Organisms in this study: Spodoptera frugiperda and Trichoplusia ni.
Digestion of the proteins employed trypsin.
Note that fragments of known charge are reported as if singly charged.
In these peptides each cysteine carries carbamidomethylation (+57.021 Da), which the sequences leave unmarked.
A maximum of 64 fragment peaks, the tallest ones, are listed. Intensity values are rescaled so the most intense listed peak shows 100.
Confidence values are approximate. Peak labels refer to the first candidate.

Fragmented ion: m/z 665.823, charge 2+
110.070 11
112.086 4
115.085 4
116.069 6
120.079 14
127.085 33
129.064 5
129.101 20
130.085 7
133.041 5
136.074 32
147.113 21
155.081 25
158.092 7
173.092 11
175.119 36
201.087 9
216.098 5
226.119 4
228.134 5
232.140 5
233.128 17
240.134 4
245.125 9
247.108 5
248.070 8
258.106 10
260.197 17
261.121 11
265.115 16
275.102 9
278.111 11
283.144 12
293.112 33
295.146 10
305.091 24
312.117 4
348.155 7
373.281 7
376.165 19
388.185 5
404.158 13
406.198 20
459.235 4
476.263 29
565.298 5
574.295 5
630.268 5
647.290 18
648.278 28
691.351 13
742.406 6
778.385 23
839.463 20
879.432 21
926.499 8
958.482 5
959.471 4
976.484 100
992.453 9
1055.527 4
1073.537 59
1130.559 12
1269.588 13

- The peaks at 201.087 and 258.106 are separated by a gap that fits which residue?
  Observed difference: 57.019. Matching residue: glycine (G). Residue mass: 57.021.

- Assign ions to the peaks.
  175.119  y1
232.140  y2
476.263  y4
691.351  y6
778.385  y7
879.432  y8
976.484  y9
1073.537  y10
1130.559  y11
201.087  b2
258.106  b3
158.092  y1-NH3
459.235  y4-NH3
958.482  y9-H2O
1055.527  y10-H2O
173.092  a2
112.086  immonium R-NH3
120.079  immonium F

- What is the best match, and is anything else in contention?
  #1 AEGPPTSSQPFGR, 0.99

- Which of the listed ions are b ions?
  b2 and b3.

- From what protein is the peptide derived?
  Uncharacterized protein LOC118275069 (LOC118275069, A0A9R0EPK9, Spodoptera frugiperda), residues 924 to 936 (not unique: other genes encoding it, 1).